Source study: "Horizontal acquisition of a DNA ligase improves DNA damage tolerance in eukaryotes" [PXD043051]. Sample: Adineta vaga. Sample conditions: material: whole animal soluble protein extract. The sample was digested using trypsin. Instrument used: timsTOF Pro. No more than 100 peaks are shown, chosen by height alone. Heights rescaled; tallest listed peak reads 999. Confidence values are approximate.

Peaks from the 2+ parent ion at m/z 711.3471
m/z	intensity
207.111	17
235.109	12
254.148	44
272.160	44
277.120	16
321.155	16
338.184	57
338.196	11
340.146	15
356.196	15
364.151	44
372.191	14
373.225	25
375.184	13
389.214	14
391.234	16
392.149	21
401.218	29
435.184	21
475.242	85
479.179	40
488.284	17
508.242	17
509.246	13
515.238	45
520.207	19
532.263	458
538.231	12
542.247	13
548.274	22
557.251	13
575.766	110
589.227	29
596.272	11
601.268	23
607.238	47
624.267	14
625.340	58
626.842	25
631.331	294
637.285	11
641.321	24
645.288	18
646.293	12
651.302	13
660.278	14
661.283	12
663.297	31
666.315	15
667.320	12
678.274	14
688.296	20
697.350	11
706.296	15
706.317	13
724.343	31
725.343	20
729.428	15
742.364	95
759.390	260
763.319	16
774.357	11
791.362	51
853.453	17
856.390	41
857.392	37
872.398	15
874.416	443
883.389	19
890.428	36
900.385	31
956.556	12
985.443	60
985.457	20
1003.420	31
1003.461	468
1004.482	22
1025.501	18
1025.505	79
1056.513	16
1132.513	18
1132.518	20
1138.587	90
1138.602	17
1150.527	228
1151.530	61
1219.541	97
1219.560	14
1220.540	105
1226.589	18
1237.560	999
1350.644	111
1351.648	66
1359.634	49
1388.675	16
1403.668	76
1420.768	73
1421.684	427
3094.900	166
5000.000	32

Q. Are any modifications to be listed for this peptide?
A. No, none to report.

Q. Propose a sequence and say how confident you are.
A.
1. AISFEDQVGHYR: 99%

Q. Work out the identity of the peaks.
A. internal SF-CO (207.11), internal SF (235.11), b3-H2O (254.15), b3 (272.16), internal FE (277.12), y2-NH3 (321.16), y2 (338.18), internal SFE (364.15), b4-H2O (401.22), y3 (475.24), internal SFED (479.18), y4-NH3 (515.24), internal FEDQ (520.21), y4 (532.26), b5 (548.27), y9^2+ (575.77), y5 (631.33), b6-H2O (645.29), b6-H2O M+1 (646.29), b6 (663.30), y6-NH3 (742.36), y6 (759.39), b7 (791.36), y7 (874.42), b8 (890.43), y8-H2O (985.44), y8 (1003.46), y9-H2O (1132.52), y9 (1150.53), y9 M+1 (1151.53), y10-H2O (1219.54), y10-NH3 (1220.54), y10 (1237.56), y11 (1350.64), y11 M+1 (1351.65), precursor (1421.68)

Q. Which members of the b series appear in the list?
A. b3, b5, b6, b7 and b8.

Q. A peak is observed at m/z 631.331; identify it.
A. The peak at m/z 631.331 belongs to y5, i.e. the last 5 residues (VGHYR), charge 1+.